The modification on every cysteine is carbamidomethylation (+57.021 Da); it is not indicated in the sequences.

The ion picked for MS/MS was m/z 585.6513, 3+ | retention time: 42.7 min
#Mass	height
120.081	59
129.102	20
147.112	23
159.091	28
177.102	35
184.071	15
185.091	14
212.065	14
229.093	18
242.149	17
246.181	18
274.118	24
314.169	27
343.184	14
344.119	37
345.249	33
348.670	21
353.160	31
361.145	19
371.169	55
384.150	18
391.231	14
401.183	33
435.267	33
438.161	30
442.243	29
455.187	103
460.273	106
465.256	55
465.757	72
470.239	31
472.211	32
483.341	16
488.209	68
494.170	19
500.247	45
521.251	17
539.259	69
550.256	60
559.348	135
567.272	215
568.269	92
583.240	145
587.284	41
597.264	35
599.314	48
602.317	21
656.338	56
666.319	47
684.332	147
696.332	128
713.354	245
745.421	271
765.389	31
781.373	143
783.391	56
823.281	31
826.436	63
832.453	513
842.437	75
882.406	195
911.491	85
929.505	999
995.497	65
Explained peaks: y(1) +K = 147.112, y(2) +V = 246.181, y(3) +V = 345.249, y(4) +D = 460.273, y(5) +V = 559.348, y(6) +W = 745.421, y(7) +S = 832.453, y(8) +P = 929.505, y(8)(2+) = 465.256, b(2) +NN = 229.093, b(3) +D = 344.119, b(4) +K = 472.211, b(6) +IQ = 713.354, b(7) +L = 826.436, y(1)-H2O = 129.102, y(8)-H2O = 911.491, b(2)-NH3 = 212.065, b(4)-NH3 = 455.187, b(5)-NH3 = 568.269, b(6)-NH3 = 696.332, b(6)-NH3(2+) = 348.670, PS internal = 185.091, IQ internal = 242.149, SW internal = 274.118, VDV internal = 314.169, PSW-H2O internal = 353.160, PSW internal = 371.169, WVD internal = 401.183, PSWV internal = 470.239, SWVD internal = 488.209, WVDV internal = 500.247, PSWVDV internal = 684.332, immonium W = 159.091
Suggested sequence: NNDKIQLPSWVDVVK (confidence 0.99)
Formula: C79H127N21O24; Error: -2.4 ppm; Matched intensity: 67%; From protein: Small ribosomal subunit protein eS19 (PPAR00522_LOCUS6168, A0A7S0UYS0); Position in protein: 27-41; Measured neutral mass: 1753.932 Da

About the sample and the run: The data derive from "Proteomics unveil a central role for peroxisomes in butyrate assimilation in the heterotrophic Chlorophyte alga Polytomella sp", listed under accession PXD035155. The sample comes from Polytomella sp. SAG 198.80. Protein digestion was performed with trypsin. The instrument in this experiment was Q Exactive HF.